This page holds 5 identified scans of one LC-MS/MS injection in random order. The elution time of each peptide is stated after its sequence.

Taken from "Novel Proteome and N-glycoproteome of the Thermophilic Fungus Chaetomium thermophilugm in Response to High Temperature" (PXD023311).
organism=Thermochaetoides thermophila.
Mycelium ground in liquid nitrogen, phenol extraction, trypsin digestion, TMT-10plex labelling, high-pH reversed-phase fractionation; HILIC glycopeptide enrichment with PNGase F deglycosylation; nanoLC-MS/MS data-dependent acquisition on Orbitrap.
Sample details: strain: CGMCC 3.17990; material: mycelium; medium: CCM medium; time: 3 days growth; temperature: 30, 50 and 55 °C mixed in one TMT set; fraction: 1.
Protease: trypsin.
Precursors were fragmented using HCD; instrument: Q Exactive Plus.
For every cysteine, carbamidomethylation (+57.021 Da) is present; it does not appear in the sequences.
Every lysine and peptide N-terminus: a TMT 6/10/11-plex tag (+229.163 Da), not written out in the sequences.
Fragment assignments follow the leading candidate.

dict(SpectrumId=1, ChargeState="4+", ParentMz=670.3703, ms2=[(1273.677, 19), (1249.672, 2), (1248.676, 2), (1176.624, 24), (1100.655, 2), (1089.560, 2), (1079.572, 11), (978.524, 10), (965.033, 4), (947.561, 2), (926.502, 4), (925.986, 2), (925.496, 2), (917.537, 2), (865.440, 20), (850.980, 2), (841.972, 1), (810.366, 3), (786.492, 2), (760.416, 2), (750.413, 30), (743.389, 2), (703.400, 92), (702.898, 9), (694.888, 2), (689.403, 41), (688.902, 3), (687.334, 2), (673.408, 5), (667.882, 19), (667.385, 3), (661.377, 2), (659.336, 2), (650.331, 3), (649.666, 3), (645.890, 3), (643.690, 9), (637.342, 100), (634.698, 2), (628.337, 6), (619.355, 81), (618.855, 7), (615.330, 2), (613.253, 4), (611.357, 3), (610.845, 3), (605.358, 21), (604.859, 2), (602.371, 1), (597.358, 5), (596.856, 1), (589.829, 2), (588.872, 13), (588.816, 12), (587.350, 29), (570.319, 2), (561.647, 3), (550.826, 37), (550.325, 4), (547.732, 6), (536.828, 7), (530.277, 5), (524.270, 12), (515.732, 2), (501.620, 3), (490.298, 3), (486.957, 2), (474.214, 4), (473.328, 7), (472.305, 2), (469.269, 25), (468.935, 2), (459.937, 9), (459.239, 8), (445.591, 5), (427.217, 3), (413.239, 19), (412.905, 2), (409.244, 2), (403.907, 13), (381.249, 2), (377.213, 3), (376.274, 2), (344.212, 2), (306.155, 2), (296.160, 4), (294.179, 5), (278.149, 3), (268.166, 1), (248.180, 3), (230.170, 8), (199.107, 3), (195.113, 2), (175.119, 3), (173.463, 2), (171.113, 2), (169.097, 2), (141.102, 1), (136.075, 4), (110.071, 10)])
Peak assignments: y1 = 175.119 | y3 = 377.213 | y4 = 490.298 | y5 = 587.350 | y5(2+) = 294.179 | y6 = 750.413 | y7 = 865.440 | y8 = 978.524 | y9 = 1079.572 | y10 = 1176.624 | y10(2+) = 588.816 | y11 = 1273.677 | y11(2+) = 637.342 | b1 = 344.212 | b2 = 459.239 | b3 = 530.277 | b5 = 743.389 | b6 = 1100.655 | b6(2+) = 550.826 | b7(2+) = 619.355 | b7(3+) = 413.239 | b8(2+) = 667.882 | b8(3+) = 445.591 | b9(2+) = 703.400 | b9(3+) = 469.269 | b10(3+) = 501.620 | b12(2+) = 850.980 | b14(2+) = 965.033 | b14(3+) = 643.690 | y5-17 = 570.319 | y11-18(2+) = 628.337 | b7-17(2+) = 610.845 | b9-17(2+) = 694.888 | b12-18(2+) = 841.972 | int(PA-28) = 141.102 | int(PA) = 169.097 | int(AV) = 171.113 | int(PP) = 195.113 | int(PT) = 199.107 | int(PPT-18) = 278.149 | int(PPT) = 296.160 | int(HPA) = 306.155 | int(PPTI) = 409.244 | int(PTID) = 427.217 | int(NK) = 472.305 | int(PPTID) = 524.270 | int(PPTIDY) = 687.334 | imm H = 110.071 | imm Y = 136.075 | cleaved tag = 230.170
Assignment: NDAVNKHPAPPTIDYPLTTR
Probability: 0.99
Runners-up: nothing close
Recorded at 17.2 min

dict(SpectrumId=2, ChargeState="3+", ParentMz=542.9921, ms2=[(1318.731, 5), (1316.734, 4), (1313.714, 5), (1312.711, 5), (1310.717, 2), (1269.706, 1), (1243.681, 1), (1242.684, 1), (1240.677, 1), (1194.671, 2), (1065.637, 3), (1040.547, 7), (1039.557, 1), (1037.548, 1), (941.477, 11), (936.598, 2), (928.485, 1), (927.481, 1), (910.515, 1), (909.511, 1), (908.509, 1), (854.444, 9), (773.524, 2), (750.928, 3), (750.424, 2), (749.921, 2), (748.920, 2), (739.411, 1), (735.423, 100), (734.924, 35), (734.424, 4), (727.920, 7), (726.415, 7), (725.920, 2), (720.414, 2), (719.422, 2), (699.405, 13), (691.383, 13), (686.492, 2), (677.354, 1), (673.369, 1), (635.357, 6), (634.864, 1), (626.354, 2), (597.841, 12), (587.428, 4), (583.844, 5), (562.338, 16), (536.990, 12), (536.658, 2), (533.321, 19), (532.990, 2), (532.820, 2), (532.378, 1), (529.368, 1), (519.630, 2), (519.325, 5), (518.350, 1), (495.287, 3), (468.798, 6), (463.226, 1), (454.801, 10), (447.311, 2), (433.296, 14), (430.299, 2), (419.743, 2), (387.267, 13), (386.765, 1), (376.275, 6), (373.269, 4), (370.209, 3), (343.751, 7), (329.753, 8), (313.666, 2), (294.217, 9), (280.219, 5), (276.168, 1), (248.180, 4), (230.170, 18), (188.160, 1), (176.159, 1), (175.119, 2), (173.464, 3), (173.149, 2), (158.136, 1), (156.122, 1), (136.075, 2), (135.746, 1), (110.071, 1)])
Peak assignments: y1 = 376.275 | y2 = 433.296 | y3 = 562.338 | y4 = 691.383 | y5 = 854.444 | y6 = 941.477 | y7 = 1040.547 | b1 = 587.428 | b1(2+) = 294.217 | b2 = 686.492 | b2(2+) = 343.751 | b3 = 773.524 | b3(2+) = 387.267 | b4 = 936.598 | b4(2+) = 468.798 | b5 = 1065.637 | b5(2+) = 533.321 | b6 = 1194.671 | b6(2+) = 597.841 | b7(2+) = 626.354 | y4-18 = 673.369 | p-18(3+) = 536.990 | imm Y = 136.075 | cleaved tag = 230.170
Assignment: KVSYEEGK
Probability: 0.99
Runners-up: nothing close
Recorded at 11.9 min

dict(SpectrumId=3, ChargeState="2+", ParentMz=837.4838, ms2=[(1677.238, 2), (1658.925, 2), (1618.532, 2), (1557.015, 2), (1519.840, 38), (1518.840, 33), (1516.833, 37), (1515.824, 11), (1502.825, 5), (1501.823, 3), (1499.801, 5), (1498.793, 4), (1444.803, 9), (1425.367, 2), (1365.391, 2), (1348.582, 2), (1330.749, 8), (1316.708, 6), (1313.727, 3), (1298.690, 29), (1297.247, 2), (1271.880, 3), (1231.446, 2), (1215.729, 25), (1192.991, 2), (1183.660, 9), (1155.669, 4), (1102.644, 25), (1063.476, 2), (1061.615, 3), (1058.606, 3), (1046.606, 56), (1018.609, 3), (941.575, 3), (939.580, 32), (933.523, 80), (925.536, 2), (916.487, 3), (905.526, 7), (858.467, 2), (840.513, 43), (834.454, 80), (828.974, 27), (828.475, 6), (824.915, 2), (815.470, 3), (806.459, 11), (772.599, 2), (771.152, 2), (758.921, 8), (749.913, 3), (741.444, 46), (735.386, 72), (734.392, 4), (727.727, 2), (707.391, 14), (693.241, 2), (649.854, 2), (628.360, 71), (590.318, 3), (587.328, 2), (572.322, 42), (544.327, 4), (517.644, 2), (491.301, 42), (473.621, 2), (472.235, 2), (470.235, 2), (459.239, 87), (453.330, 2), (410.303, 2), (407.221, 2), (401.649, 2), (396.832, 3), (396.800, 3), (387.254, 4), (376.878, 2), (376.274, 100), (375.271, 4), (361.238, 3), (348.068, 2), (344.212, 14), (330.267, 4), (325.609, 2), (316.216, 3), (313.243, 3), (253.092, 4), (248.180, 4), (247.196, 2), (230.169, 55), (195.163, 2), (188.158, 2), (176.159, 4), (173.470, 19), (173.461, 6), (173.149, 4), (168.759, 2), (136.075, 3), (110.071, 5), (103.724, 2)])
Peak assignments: y1 = 376.274 | y2 = 491.301 | y3 = 628.360 | y4 = 741.444 | y5 = 840.513 | y6 = 939.580 | y7 = 1102.644 | y8 = 1215.729 | y9 = 1330.749 | b1 = 344.212 | b2 = 459.239 | b3 = 572.322 | b4 = 735.386 | b5 = 834.454 | b6 = 933.523 | b7 = 1046.606 | b8 = 1183.660 | b9 = 1298.690 | b9(2+) = 649.854 | y9-17 = 1313.727 | b6-17 = 916.487 | a1 = 316.216 | a3 = 544.327 | a4 = 707.391 | a5 = 806.459 | a6 = 905.526 | a7 = 1018.609 | a8 = 1155.669 | p-18(2+) = 828.475 | p-17(2+) = 828.974 | int(HD) = 253.092 | imm H = 110.071 | imm Y = 136.075 | cleaved tag = 230.169
Assignment: NDLYVVIHDK
Probability: 0.99
Runners-up: nothing close
Recorded at 22.4 min

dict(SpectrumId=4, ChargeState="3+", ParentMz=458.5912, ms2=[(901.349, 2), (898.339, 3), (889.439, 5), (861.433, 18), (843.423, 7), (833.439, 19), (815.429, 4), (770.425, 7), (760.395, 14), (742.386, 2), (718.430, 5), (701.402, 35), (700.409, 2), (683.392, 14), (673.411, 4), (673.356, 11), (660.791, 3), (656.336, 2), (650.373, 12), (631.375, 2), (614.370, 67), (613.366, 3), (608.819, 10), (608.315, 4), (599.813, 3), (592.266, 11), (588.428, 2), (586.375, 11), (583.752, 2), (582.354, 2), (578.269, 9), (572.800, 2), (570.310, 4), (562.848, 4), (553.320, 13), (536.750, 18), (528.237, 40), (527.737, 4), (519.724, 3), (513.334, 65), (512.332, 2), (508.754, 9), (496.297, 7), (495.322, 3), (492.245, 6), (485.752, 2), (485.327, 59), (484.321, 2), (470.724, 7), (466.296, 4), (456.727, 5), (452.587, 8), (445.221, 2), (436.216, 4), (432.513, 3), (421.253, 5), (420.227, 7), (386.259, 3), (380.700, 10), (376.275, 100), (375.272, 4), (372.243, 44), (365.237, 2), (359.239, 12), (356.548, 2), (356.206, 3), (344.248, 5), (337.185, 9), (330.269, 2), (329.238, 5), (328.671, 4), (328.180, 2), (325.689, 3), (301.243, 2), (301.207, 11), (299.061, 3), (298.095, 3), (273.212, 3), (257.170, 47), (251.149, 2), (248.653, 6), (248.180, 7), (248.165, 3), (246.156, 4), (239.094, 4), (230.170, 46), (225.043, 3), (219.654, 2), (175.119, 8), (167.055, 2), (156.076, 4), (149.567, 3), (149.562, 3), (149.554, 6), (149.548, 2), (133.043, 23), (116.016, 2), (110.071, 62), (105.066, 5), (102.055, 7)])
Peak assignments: y1 = 376.275 | y2 = 513.334 | y2(2+) = 257.170 | y3(2+) = 337.185 | y4 = 760.395 | y4(2+) = 380.700 | y5 = 889.439 | y5(2+) = 445.221 | b1 = 301.207 | b2 = 372.243 | b3 = 485.327 | b4 = 614.370 | b5 = 701.402 | b6 = 861.433 | y2-18 = 495.322 | y3-17 = 656.336 | y3-17(2+) = 328.671 | y4-18 = 742.386 | y5-18(2+) = 436.216 | b5-18 = 683.392 | b6-18 = 843.423 | a1 = 273.212 | a2 = 344.248 | a4 = 586.375 | a5 = 673.411 | a6 = 833.439 | p-18(3+) = 452.587 | int(CH) = 298.095 | imm E = 102.055 | imm H = 110.071 | imm C(cam) = 133.043 | cleaved tag = 230.170
Assignment: AALESCHK
Probability: 0.99
Runners-up: nothing close
Recorded at 9.8 min

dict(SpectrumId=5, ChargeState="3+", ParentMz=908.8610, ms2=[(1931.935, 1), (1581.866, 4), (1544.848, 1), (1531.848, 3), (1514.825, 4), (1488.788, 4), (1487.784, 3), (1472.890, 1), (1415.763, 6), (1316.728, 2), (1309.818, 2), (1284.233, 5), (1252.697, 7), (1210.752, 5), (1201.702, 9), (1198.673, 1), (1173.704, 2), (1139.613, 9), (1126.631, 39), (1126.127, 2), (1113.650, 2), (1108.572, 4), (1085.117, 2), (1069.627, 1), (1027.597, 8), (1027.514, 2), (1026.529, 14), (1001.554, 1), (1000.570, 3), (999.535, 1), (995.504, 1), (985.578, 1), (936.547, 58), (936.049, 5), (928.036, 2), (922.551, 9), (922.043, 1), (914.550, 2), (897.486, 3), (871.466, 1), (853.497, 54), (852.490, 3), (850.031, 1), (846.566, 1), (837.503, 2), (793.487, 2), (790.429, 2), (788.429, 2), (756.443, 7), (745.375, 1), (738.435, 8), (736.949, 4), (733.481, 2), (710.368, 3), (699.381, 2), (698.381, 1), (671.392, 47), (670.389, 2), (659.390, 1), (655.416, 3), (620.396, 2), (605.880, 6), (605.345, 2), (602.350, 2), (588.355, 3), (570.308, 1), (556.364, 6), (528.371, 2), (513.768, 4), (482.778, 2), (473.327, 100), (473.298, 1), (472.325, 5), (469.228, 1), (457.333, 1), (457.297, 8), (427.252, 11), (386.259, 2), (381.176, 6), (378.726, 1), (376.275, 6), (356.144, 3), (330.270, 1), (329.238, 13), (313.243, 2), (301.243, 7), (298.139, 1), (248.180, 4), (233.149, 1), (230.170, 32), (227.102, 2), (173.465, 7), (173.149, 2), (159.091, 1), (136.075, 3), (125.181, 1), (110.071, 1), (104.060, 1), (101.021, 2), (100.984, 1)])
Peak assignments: y1 = 376.275 | y2 = 473.327 | y3 = 588.355 | y4 = 659.390 | y5 = 756.443 | y5(2+) = 378.726 | y6 = 853.497 | y6(2+) = 427.252 | y7 = 1210.752 | y7(2+) = 605.880 | y8 = 1309.818 | y8(2+) = 655.416 | y9 = 1472.890 | y9(2+) = 736.949 | y10(2+) = 793.487 | y11(2+) = 850.031 | y12(2+) = 914.550 | y14(2+) = 1027.597 | y15(2+) = 1085.117 | y17(2+) = 1198.673 | b1 = 329.238 | b2 = 457.297 | b3 = 556.364 | b4 = 671.392 | b6 = 897.486 | b7 = 1026.529 | b8 = 1139.613 | b9 = 1252.697 | b10 = 1415.763 | b11 = 1514.825 | b12(2+) = 936.547 | b16(2+) = 1126.631 | y5-18 = 738.435 | y16-17(2+) = 1126.127 | b12-17(2+) = 928.036 | a1 = 301.243 | a3 = 528.371 | int(PE) = 227.102 | int(PEE) = 356.144 | int(PPAD) = 381.176 | int(VK) = 457.333 | int(PEEI) = 469.228 | int(YVK) = 620.396 | int(LYVK) = 733.481 | int(PEEILY) = 745.375 | imm Y = 136.075 | cleaved tag = 230.170
Assignment: VQVDPEEILYVKPPADPK
Probability: 0.99
Runners-up: nothing close
Recorded at 28.3 min